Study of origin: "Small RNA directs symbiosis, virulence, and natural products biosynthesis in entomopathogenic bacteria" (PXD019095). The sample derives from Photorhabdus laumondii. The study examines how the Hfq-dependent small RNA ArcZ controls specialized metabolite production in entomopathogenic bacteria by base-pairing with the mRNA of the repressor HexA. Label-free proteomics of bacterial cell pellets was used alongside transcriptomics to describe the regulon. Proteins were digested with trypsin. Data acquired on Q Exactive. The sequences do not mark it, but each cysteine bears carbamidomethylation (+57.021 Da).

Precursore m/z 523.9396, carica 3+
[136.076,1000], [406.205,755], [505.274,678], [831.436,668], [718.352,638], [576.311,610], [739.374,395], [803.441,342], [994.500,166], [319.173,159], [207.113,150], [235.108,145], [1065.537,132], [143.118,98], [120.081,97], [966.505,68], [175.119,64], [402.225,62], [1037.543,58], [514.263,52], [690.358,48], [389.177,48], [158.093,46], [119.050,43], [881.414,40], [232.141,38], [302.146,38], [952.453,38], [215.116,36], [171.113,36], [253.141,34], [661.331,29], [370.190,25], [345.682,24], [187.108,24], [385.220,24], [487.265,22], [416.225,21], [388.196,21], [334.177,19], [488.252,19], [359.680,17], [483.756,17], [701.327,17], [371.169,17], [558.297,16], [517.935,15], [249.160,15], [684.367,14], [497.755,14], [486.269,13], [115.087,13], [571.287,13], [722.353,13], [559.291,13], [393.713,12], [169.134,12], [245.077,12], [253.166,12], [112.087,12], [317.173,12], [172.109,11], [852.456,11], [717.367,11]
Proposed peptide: LRDEFGIYAVSSGR
Est. probability: 0.99
Runners-up: nothing close
Formula: C69H108N20O22; Monoisotopic mass: 1568.7947 Da; Share of listed intensity explained: 95%; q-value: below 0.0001; Source protein: Aminotransferase (GPY51_00350, A0A6L9JIC2); Measured neutral mass: 1568.797 Da; Order taken from the database: L1-D3
Peak annotations:
* 112.087 = R-NH3 immonium
* 120.081 = F immonium
* 136.076 = Y immonium
* 143.118 = GI-CO internal
* 158.093 = y1-NH3
* 171.113 = GI internal
* 175.119 = y1
* 187.108 = VS internal
* 207.113 = YA-CO internal
* 215.116 = y2-NH3
* 232.141 = y2
* 235.108 = YA internal
* 245.077 = DE internal
* 253.141 = y5++
* 253.166 = b2-NH3
* 302.146 = y3-NH3
* 319.173 = y3
* 334.177 = GIY internal
* 359.680 = b6++
* 370.190 = y7++
* 385.220 = b3
* 388.196 = y4-H2O
* 389.177 = y4-NH3
* 406.205 = y4
* 416.225 = b7++
* 486.269 = a4
* 487.265 = y5-H2O
* 497.755 = b8++
* 505.274 = y5
* 514.263 = b4
* 517.935 = parent-H2O+++
* 558.297 = y6-H2O
* 576.311 = y6
* 661.331 = b5
* 690.358 = a6
* 701.327 = b6-NH3
* 718.352 = b6
* 722.353 = y7-NH3
* 739.374 = y7
* 803.441 = a7
* 831.436 = b7
* 852.456 = y8
* 966.505 = a8
* 994.500 = b8
* 1037.543 = a9
* 1065.537 = b9